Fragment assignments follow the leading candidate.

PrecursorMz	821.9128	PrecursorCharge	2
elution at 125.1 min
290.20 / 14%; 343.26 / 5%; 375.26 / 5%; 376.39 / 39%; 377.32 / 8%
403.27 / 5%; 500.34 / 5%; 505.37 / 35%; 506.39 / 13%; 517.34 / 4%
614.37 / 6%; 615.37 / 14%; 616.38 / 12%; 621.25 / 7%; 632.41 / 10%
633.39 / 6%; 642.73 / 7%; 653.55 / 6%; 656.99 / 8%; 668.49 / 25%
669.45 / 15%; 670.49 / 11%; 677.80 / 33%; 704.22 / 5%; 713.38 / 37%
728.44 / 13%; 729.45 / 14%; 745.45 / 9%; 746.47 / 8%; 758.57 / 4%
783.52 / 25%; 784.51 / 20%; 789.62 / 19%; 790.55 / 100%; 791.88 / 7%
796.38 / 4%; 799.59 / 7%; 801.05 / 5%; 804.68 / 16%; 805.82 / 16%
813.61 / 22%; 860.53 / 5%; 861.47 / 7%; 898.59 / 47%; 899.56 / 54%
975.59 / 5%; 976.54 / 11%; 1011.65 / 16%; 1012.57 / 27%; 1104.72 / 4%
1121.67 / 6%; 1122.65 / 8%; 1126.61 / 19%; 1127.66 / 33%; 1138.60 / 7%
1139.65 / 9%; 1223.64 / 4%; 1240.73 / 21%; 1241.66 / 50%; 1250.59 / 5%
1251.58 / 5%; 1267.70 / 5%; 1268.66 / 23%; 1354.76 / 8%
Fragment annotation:
376.39,y1 +K(+229.16)
505.37,y2 +E
668.49,y3 +Y
783.52,y4 +D
898.59,y5 +D
1011.65,y6 +L
1126.61,y7 +D
1240.73,y8 +N
677.80,y9²⁺ +L
290.20,b3 +AFA
403.27,b4 +L
517.34,b5 +N
632.41,b6 +D
745.45,b7 +L
860.53,b8 +D
975.59,b9 +D
1138.60,b10 +Y
1267.70,b11 +E
1223.64,y8-NH3
500.34,b5-NH3
614.37,b6-H2O
615.37,b6-NH3
728.44,b7-NH3
1121.67,b10-NH3
1250.59,b11-NH3
375.26,a4
377.32,y1 M+1
1251.58,b11-NH3 M+1
Interpretation: AFALNDLDDYEK(+229.16) (very high, 99%)
Elemental formula: C71[13C]4H112N15[15N]O25
Monoisotopic mass: 1641.8089 Da
Cleavages seen: 9 of 11
Source protein: Tubulin--tyrosine ligase-like protein 12 (TTLL12, Q14166)
Location: 499-510
Residues the ladder does not order: A1-A3

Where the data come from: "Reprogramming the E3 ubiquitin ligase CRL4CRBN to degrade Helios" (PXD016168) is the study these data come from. This one is from Homo sapiens. The sample: run type: fraction series; strain: Jurkat; material: cells; health: T-cell acute lymphoblastic leukemia cell line; time: 4 hours; tmt channels: vehicle (DMSO) x3, ALV1 1 µM, ALV2 1 µM; fraction: 20. The enzyme used for digestion was trypsin. Mass spectrometer Orbitrap Fusion Lumos, fragmentation CID. Low-resolution MS/MS; allow 0.5 m/z on fragment masses.